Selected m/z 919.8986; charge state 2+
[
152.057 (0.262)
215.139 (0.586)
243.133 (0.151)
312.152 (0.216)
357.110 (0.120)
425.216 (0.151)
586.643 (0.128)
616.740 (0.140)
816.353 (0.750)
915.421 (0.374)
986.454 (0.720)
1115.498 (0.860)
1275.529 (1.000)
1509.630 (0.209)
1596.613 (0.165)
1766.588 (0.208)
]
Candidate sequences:
* ELSSFC[Carbamidomethyl]EAVDEFYSR (99%)
Mods: carbamidomethylation on C6 | Precursor mass error: -0.1 ppm | Matched intensity: 83% | Bond coverage: 8 of 14 | Protein match: Nuclear export mediator factor NEMF (CELE_Y82E9BR.18, Q9BKR5) | Organism: Caenorhabditis elegans | Residues whose order the peaks leave open: E1-L2, S4-F5, D10-F12, Y13-R15
Peak labels:
- 425.216: y3
- 816.353: y6
- 915.421: y7
- 986.454: y8
- 1115.498: y9
- 1275.529: y10
- 1509.630: y12
- 243.133: b2
- 312.152: b3-18
- 215.139: a2

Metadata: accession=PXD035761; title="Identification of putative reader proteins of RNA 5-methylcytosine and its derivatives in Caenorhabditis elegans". The sample comes from Caenorhabditis elegans. Peptides were generated by digestion with trypsin. The mass spectrometer used for acquisition was Q Exactive. The software merged each recognised isotope cluster into one peak at charge 1.